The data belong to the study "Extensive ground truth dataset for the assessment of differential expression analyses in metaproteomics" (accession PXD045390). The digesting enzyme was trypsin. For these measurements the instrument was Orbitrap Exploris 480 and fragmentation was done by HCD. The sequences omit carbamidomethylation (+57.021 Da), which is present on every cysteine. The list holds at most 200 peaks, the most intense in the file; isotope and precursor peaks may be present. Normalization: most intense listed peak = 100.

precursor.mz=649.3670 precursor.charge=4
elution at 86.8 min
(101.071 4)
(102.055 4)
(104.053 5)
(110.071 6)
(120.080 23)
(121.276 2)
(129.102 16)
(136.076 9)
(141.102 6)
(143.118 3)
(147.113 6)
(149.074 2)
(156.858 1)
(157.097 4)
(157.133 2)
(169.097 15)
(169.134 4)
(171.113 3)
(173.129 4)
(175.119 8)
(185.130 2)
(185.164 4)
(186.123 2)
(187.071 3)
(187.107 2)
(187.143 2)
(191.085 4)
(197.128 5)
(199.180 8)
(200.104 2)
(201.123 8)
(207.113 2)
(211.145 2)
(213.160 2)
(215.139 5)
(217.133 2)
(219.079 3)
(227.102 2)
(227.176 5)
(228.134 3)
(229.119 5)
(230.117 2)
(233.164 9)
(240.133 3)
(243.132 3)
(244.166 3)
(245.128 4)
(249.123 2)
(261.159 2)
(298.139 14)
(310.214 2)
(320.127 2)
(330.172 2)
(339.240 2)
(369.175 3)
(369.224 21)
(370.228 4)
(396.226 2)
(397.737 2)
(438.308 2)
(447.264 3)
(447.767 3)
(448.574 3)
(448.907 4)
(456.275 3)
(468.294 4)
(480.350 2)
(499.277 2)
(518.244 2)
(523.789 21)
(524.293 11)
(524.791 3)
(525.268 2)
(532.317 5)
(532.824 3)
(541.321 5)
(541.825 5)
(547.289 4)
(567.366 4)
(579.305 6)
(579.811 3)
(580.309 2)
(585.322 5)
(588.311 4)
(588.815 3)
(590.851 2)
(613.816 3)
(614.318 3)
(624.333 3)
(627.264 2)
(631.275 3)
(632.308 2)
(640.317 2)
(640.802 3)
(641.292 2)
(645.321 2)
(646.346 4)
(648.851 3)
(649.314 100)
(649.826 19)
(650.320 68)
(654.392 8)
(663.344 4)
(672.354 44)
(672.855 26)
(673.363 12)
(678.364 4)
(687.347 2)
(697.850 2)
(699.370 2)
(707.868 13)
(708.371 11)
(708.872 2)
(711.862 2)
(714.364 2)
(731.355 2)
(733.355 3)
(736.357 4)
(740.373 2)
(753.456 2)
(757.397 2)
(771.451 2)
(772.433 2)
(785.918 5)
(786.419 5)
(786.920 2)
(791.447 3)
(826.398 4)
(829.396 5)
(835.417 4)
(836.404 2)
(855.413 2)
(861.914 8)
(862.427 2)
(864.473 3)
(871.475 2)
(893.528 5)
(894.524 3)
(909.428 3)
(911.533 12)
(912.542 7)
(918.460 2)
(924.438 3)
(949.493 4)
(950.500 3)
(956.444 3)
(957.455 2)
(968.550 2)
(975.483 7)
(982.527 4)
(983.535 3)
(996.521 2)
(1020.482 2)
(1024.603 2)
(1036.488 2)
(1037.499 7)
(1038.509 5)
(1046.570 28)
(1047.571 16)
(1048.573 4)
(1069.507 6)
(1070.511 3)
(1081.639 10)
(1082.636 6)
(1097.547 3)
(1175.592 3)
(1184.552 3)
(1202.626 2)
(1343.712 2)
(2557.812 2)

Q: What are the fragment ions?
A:
m/z 175.119: y1
m/z 369.224: y3
m/z 468.294: y4
m/z 567.366: y5
m/z 654.392: y6
m/z 791.447: y7
m/z 396.226: y7++
m/z 1046.570: y10
m/z 523.789: y10++
m/z 588.311: y11++
m/z 1343.712: y13
m/z 672.354: y13++
m/z 448.574: y13+++
m/z 707.868: y14++
m/z 757.397: y15++
m/z 785.918: y16++
m/z 197.128: b2
m/z 310.214: b3
m/z 438.308: b4
m/z 753.456: b7
m/z 911.533: b9
m/z 456.275: b9++
m/z 1024.603: b10
m/z 1081.639: b11
m/z 541.321: b11++
m/z 590.851: b12++
m/z 579.305: y11-H2O++
m/z 663.344: y13-H2O++
m/z 699.370: y14-NH3++
m/z 211.145: b4-NH3++
m/z 893.528: b9-H2O
m/z 447.264: b9-H2O++
m/z 532.317: b11-H2O++
m/z 169.134: a2
m/z 129.102: internal GV-CO
m/z 141.102: internal AP-CO
m/z 143.118: internal IG-CO
m/z 157.097: internal GV
m/z 169.097: internal AP
m/z 171.113: internal IG
m/z 187.107: internal SV
m/z 187.143: internal TI-CO
m/z 215.139: internal TI
m/z 217.133: internal PF-CO
m/z 227.102: internal EP
m/z 228.134: internal GVA
m/z 240.133: internal APA
m/z 245.128: internal PF
m/z 298.139: internal PAE
m/z 339.240: internal PLK
m/z 369.175: internal APAE
m/z 102.055: Imm-E
m/z 110.071: Imm-H
m/z 120.080: Imm-F
m/z 370.228: y3 isotope
m/z 447.767: b9-H2O++ isotope
m/z 448.907: y13+++ isotope
m/z 524.293: y10++ isotope
m/z 524.791: y10++ 2nd isotope
m/z 532.824: b11-H2O++ isotope
m/z 541.825: b11++ isotope
m/z 579.811: y11-H2O++ isotope
m/z 580.309: y11-H2O++ 2nd isotope
m/z 588.815: y11++ isotope
m/z 672.855: y13++ isotope
m/z 673.363: y13++ 2nd isotope
m/z 708.371: y14++ isotope
m/z 708.872: y14++ 2nd isotope
m/z 786.419: y16++ isotope
m/z 786.920: y16++ 2nd isotope
m/z 894.524: b9-H2O isotope
m/z 912.542: b9 isotope
m/z 1047.571: y10 isotope
m/z 1048.573: y10 2nd isotope
m/z 1082.636: b11 isotope

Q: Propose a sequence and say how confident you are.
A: VPLKPFAGTIGVAPAEPGTHSVVPPR
Confidence: 99%
Lower-ranked matches: n/a

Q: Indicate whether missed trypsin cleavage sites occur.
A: None.

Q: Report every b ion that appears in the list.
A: b2, b3, b4, b7, b9, b10, b11 and b12.